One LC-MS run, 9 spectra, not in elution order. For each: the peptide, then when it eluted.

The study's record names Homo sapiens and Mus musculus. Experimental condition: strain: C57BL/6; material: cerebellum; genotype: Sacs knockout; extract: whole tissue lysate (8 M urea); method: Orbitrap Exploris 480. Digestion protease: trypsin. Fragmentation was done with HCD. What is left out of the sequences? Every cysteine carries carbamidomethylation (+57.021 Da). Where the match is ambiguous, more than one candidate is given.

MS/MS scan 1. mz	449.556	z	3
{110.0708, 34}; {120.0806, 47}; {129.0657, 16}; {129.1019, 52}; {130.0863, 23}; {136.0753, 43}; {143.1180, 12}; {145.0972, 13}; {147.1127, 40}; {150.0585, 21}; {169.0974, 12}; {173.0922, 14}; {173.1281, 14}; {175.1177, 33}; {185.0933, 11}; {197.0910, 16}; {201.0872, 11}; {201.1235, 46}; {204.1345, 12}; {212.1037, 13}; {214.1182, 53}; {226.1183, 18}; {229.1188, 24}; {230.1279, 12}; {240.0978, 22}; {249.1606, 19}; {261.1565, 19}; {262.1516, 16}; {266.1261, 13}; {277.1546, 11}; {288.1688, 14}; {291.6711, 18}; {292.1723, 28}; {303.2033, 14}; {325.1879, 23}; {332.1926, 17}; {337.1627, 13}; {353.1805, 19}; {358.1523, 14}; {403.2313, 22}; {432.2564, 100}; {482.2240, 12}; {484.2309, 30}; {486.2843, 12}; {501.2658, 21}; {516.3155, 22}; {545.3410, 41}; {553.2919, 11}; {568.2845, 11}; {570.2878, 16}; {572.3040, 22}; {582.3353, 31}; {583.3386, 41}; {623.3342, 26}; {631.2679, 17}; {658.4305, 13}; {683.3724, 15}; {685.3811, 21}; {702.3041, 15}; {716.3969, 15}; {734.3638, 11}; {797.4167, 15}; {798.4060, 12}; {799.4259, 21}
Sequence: HQAFM(ox)AELAANK
Match probability: 99%
What each peak is: 147.11 is y1 | 261.16 is y2 | 332.19 is y3 | 403.23 is y4 | 516.32 is y5 | 716.40 is y7 | 266.13 is b2 | 337.16 is b3 | 484.23 is b4 | 631.27 is b5 | 702.30 is b6 | 129.10 is y1-H2O | 130.09 is y1-NH3 | 110.07 is Imm-H | 120.08 is Imm-F
Retention time: 32.5 min

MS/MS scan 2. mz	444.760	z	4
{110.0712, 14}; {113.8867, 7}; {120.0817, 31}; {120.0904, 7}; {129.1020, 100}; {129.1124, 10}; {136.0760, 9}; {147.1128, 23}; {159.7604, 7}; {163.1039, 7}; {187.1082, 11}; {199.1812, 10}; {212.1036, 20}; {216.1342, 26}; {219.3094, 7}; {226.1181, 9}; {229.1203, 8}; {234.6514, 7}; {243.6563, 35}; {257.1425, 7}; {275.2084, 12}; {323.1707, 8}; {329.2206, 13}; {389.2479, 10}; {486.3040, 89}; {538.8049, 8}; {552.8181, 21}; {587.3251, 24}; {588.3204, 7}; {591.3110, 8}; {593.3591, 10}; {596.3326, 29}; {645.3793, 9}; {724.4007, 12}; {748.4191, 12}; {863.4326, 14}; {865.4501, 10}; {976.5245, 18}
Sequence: SKLDFLRPFSVPNKK
Match probability: 99%
What each peak is: 147.11 is y1 | 275.21 is y2 | 389.25 is y3 | 486.30 is y4 | 243.66 is y4^2 | 593.36 is y10^2 | 724.40 is y12^2 | 216.13 is b2 | 329.22 is b3 | 591.31 is b5 | 552.82 is b9^2 | 596.33 is b10^2 | 129.10 is y1-H2O | 587.33 is b10-H2O^2 | 187.11 is int. SV | 212.10 is int. PN | 229.12 is int. LD | 120.08 is Imm-F | 129.11 is Imm-R
Retention time: 43.8 min

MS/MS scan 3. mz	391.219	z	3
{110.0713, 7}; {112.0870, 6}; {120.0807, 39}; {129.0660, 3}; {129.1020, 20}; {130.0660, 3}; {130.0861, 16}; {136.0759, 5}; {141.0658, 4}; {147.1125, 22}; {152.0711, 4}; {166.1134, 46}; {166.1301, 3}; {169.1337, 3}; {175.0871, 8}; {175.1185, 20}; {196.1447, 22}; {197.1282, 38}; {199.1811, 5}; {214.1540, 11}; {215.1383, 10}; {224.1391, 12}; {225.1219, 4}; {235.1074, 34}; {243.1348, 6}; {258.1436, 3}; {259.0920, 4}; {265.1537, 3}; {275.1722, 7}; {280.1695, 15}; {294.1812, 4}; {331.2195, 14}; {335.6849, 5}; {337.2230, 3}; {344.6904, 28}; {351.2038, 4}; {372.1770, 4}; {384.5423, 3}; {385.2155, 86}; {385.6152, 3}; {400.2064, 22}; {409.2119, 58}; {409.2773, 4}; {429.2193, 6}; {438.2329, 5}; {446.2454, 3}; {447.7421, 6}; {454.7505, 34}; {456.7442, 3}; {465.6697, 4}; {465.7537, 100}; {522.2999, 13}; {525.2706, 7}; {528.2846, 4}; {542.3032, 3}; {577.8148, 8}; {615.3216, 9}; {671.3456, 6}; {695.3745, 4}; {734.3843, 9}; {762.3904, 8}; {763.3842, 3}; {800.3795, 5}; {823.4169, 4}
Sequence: QLLEELDRR
Match probability: 99%
What each peak is: 175.12 is y1 | 331.22 is y2 | 166.11 is y2^2 | 446.25 is y3 | 280.17 is y4^2 | 344.69 is y5^2 | 409.21 is y6^2 | 465.75 is y7^2 | 522.30 is y8^2 | 429.22 is y3-NH3 | 542.30 is y4-NH3 | 671.35 is y5-NH3 | 335.68 is y5-H2O^2 | 400.21 is y6-H2O^2 | 456.74 is y7-H2O^2 | 224.14 is b2-H2O | 225.12 is b2-NH3 | 337.22 is b3-H2O | 823.42 is b7-H2O | 214.15 is a2 | 385.22 is p-H2O^3 | 215.14 is int. LE-CO | 243.13 is int. LE | 259.09 is int. EE | 372.18 is int. LEE | 112.09 is Imm-R-NH3
Retention time: 34.5 min

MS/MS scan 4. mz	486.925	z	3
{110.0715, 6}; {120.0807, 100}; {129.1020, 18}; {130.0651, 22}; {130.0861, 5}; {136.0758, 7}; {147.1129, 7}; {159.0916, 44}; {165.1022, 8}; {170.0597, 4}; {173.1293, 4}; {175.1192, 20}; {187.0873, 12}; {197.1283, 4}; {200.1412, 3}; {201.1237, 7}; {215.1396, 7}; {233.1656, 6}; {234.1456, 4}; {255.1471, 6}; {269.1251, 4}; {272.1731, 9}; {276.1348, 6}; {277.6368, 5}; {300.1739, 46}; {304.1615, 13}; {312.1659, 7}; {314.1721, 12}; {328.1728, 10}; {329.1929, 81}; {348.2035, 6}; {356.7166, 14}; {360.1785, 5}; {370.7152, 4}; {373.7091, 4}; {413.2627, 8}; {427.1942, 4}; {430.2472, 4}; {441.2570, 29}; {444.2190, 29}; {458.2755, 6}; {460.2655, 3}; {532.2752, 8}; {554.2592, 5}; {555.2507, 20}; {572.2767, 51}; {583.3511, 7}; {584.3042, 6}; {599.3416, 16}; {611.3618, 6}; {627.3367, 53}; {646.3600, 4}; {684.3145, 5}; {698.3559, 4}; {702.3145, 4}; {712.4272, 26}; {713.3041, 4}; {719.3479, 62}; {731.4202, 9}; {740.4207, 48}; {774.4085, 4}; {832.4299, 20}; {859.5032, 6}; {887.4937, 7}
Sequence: GRNLWLFQDGPR
Match probability: 99%
What each peak is: 175.12 is y1 | 272.17 is y2 | 329.19 is y3 | 165.10 is y3^2 | 444.22 is y4 | 572.28 is y5 | 719.35 is y6 | 360.18 is y6^2 | 832.43 is y7 | 328.17 is b3 | 441.26 is b4 | 627.34 is b5 | 314.17 is b5^2 | 740.42 is b6 | 370.72 is b6^2 | 887.49 is b7 | 255.15 is y2-NH3 | 312.17 is y3-NH3 | 427.19 is y4-NH3 | 555.25 is y5-NH3 | 277.64 is y5-H2O^2 | 702.31 is y6-NH3 | 300.17 is a3 | 413.26 is a4 | 599.34 is a5 | 712.43 is a6 | 276.13 is int. FQ | 120.08 is Imm-F | 159.09 is Imm-W
Retention time: 50.7 min

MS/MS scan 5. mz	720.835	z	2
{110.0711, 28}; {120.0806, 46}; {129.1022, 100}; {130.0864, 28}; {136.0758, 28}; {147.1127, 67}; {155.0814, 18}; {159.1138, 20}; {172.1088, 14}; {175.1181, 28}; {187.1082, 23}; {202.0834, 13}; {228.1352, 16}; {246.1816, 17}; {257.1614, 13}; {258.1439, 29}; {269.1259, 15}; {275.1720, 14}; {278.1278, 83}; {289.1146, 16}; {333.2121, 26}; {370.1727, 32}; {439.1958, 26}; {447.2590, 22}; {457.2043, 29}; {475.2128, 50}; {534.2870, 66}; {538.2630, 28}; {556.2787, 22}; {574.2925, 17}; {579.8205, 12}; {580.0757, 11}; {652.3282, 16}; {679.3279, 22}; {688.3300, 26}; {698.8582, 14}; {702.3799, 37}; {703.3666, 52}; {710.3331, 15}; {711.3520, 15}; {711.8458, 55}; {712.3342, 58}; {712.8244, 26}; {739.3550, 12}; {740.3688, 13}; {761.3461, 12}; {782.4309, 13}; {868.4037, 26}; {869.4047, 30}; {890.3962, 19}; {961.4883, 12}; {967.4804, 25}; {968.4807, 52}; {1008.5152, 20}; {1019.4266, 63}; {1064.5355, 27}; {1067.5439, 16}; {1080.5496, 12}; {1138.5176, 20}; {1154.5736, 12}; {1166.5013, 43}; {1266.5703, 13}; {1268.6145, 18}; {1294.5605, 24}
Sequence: ERLACMEEFQK
Match probability: 99%
What each peak is: 147.11 is y1 | 275.17 is y2 | 761.35 is b6 | 890.40 is b7 | 1019.43 is b8 | 1166.50 is b9 | 1294.56 is b10 | 129.10 is y1-H2O | 130.09 is y1-NH3 | 257.16 is y2-H2O | 258.14 is y2-NH3 | 269.13 is b2-NH3 | 1266.57 is a10 | 120.08 is Imm-F
Retention time: 30.9 min

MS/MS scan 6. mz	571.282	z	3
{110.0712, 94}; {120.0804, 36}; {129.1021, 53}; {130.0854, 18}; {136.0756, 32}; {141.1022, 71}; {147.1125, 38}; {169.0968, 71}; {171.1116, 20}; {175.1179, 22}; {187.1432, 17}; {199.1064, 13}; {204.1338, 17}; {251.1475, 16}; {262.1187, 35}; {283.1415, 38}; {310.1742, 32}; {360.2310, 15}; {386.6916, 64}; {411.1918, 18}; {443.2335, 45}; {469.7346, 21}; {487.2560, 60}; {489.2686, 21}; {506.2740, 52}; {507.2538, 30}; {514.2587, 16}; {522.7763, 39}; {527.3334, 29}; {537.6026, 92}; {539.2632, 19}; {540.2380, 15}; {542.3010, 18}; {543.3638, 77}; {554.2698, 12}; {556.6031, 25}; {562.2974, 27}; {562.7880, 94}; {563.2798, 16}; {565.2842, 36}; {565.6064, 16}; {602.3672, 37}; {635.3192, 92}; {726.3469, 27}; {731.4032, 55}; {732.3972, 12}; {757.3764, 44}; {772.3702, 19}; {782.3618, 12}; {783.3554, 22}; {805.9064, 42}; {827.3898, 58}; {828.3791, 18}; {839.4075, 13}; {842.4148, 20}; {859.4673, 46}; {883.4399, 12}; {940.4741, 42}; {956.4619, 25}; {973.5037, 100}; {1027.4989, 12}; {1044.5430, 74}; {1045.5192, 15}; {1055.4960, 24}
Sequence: TPLERDDLHESMLR
Match probability: 90%
What each peak is: 175.12 is y1 | 506.27 is y4 | 635.32 is y5 | 772.37 is y6 | 386.69 is y6^2 | 443.23 is y7^2 | 757.38 is y12^2 | 805.91 is y13^2 | 537.60 is y13^3 | 199.11 is b2 | 827.39 is b7 | 940.47 is b8 | 539.26 is b9^2 | 171.11 is a2 | 565.28 is p-H2O^3 | 565.61 is p-NH3^3 | 514.26 is int. LERD | 110.07 is Imm-H
Retention time: 31.1 min

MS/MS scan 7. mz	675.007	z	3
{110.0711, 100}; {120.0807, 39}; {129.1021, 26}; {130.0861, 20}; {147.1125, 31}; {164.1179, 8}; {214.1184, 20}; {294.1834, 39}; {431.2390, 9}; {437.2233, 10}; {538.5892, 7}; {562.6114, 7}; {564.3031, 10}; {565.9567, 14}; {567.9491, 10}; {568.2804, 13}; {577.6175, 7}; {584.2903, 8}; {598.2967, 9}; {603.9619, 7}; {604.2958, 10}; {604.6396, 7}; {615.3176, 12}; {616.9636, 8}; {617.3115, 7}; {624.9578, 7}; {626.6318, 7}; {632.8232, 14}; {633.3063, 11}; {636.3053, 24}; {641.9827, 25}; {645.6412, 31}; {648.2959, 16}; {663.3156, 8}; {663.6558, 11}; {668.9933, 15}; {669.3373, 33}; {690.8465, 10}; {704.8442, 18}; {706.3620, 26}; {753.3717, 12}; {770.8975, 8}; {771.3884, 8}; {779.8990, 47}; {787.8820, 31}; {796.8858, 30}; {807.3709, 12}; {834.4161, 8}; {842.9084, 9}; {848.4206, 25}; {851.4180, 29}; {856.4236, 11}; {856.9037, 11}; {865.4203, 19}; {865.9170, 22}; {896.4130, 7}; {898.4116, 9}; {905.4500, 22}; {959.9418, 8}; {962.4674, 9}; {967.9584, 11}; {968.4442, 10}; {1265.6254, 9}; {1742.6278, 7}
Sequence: VNNHFFHRENLPSHFK
Match probability: 99%
What each peak is: 147.11 is y1 | 294.18 is y2 | 431.24 is y3 | 615.32 is y5 | 564.30 is y9^2 | 632.82 is y10^2 | 706.36 is y11^2 | 779.90 is y12^2 | 848.42 is y13^2 | 565.96 is y13^3 | 905.45 is y14^2 | 962.47 is y15^2 | 641.98 is y15^3 | 214.12 is b2 | 896.41 is b7 | 648.30 is b10^2 | 704.84 is b11^2 | 753.37 is b12^2 | 796.89 is b13^2 | 865.42 is b14^2 | 129.10 is y1-H2O | 130.09 is y1-NH3 | 598.30 is y5-NH3 | 770.90 is y12-H2O^2 | 771.39 is y12-NH3^2 | 787.88 is b13-H2O^2 | 856.42 is b14-H2O^2 | 856.90 is b14-NH3^2 | 668.99 is p-H2O^3 | 669.34 is p-NH3^3 | 110.07 is Imm-H | 120.08 is Imm-F | 865.92 is b14^2+i
Retention time: 25.7 min

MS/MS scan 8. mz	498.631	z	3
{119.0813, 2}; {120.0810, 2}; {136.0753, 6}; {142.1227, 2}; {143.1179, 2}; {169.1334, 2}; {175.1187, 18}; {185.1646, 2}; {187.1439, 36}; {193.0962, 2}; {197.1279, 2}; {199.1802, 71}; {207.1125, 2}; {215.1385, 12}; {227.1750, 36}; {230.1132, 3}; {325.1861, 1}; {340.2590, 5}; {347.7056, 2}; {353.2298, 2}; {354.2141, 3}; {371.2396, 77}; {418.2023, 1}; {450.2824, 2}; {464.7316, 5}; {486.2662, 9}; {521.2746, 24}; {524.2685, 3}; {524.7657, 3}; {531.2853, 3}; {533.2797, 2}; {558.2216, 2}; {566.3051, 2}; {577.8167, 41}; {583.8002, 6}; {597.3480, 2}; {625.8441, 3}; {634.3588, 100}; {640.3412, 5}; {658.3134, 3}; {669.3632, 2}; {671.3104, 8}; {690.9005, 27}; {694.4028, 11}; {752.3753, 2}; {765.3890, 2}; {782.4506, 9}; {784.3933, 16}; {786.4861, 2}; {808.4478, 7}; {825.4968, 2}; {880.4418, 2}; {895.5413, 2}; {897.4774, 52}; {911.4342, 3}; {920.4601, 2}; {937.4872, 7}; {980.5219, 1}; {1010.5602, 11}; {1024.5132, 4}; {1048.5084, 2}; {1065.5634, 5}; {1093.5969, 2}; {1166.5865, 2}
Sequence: LLLLLNRGDDPVR
Match probability: 99%
What each peak is: 175.12 is y1 | 371.24 is y3 | 486.27 is y4 | 658.31 is y6 | 464.73 is y8^2 | 521.27 is y9^2 | 577.82 is y10^2 | 634.36 is y11^2 | 690.90 is y12^2 | 227.18 is b2 | 340.26 is b3 | 353.23 is y3-H2O | 354.21 is y3-NH3 | 911.43 is y8-NH3 | 1024.51 is y9-NH3 | 625.84 is y11-NH3^2 | 199.18 is a2 | 169.13 is int. PV-CO | 197.13 is int. PV
Retention time: 50.7 min

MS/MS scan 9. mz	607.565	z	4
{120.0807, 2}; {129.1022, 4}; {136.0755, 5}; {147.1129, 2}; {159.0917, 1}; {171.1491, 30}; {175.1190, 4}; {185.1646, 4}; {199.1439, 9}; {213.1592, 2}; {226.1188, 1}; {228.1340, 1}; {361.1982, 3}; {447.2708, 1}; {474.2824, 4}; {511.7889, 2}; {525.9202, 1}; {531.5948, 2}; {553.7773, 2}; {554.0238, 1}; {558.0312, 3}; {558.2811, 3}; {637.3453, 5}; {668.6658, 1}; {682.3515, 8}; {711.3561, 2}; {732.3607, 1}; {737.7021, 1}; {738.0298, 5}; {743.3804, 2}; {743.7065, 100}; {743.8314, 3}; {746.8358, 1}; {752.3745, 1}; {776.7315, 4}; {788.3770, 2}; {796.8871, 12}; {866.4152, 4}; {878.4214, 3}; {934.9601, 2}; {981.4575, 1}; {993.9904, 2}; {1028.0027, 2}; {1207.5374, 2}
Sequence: VVPQIRIEREPEDNDYLWR
Match probability: 99%
What each peak is: 175.12 is y1 | 361.20 is y2 | 474.28 is y3 | 637.35 is y4 | 752.37 is y5 | 866.42 is y6 | 1207.54 is y9 | 668.67 is y15^3 | 711.36 is y16^3 | 743.71 is y17^3 | 558.03 is y17^4 | 776.73 is y18^3 | 199.14 is b2 | 993.99 is y15-NH3^2 | 171.15 is a2 | 226.12 is int. PQ | 136.08 is Imm-Y | 159.09 is Imm-W | 558.28 is y17^4+i
Retention time: 50.9 min